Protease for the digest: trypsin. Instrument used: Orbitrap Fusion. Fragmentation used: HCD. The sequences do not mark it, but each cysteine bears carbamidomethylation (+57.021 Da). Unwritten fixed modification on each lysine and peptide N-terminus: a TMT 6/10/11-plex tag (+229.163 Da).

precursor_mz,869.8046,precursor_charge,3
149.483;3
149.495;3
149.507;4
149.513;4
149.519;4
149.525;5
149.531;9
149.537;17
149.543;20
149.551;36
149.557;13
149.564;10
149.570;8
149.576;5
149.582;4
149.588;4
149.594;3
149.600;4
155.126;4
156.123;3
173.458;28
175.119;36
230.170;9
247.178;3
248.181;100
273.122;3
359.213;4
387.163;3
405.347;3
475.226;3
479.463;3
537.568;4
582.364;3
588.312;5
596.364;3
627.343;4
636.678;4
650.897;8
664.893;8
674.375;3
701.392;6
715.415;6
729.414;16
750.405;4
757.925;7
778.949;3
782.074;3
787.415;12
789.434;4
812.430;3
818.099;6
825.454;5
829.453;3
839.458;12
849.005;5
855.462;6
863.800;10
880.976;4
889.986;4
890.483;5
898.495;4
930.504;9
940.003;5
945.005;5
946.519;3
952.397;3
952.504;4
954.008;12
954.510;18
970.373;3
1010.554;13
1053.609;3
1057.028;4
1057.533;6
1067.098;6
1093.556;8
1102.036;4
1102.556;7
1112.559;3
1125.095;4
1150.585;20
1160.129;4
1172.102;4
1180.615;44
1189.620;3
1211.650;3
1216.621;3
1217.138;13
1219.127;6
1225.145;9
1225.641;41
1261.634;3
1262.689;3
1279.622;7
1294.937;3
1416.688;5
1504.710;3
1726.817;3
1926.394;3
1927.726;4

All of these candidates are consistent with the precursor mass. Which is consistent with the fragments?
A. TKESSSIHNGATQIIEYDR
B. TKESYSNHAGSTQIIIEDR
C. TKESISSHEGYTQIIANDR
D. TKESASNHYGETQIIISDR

C, which is TKESISSHEGYTQIIANDR.

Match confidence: 90%
Peaks accounted for: [(175.12, "y1"), (230.17, "cleaved tag"), (273.12, "y2-NH3"), (387.16, "y3-NH3"), (475.23, "y4"), (588.31, "y5"), (596.36, "b7^2"), (664.89, "b8^2"), (701.39, "y6"), (729.41, "b9^2"), (757.93, "b10^2"), (812.43, "y7-NH3"), (829.45, "y7"), (839.46, "b11^2"), (863.80, "prec-H2O^3"), (880.98, "b12-H2O^2"), (889.99, "b12^2"), (890.48, "b12^2 M+1"), (930.50, "y8"), (945.01, "b13-H2O^2"), (954.01, "b13^2"), (954.51, "b13^2 M+1"), (1010.55, "b14^2"), (1067.10, "b15^2"), (1093.56, "y9"), (1150.59, "y10"), (1217.14, "b18^2"), (1261.63, "y11-H2O"), (1279.62, "y11"), (1416.69, "y12")]